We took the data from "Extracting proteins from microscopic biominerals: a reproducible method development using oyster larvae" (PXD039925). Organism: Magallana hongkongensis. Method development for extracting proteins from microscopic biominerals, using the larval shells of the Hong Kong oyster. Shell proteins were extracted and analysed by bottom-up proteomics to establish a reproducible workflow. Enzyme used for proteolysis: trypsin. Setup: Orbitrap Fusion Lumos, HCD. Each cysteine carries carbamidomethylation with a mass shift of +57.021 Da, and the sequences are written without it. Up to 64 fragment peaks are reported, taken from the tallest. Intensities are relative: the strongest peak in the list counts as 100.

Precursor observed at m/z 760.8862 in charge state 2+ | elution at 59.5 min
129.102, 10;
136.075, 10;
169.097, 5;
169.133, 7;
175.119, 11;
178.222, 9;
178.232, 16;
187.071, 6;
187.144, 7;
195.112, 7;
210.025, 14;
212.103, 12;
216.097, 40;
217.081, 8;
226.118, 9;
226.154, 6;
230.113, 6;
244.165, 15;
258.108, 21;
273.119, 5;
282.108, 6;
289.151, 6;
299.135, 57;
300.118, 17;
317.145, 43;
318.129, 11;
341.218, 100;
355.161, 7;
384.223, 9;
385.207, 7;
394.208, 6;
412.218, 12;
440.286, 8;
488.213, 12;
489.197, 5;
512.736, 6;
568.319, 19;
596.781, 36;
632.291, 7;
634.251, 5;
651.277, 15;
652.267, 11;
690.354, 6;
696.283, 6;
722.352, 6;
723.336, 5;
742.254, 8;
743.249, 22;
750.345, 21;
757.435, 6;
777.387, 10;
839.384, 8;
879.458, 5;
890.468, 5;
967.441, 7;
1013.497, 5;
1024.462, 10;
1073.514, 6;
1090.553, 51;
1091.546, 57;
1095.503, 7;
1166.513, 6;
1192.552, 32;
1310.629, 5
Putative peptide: TNTIPN[Deamidated]FEYVPPK
ID confidence: high
Competing matches: TNTIPNFEYVPPK picked at isotope +1 (very low)
Either deamidation, or the instrument picked a heavier isotope.
Modified residues: deamidation on N6
Calculated mass: 1519.7559 Da
Precursor mass error: +1.3 ppm
Intensity explained: 43%
Cleavages seen: 7 of 12
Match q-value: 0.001
Residues the ladder does not order: T1-N2, P5-N6, F7-Y9, P12-K13
Peak assignments, taking the likeliest candidate: 129.102 = y1-H2O | 136.075 = imm(Y) | 195.112 = int. PP | 216.097 = b2 | 226.154 = y2-H2O | 244.165 = y2 | 289.151 = a3 | 299.135 = b3-H2O | 300.118 = b3-NH3 | 317.145 = b3 | 341.218 = y3 | 412.218 = b4-H2O | 440.286 = y4 | 489.197 = int. PN[Deamidated]FE | 879.458 = y7 | 1091.546 = y9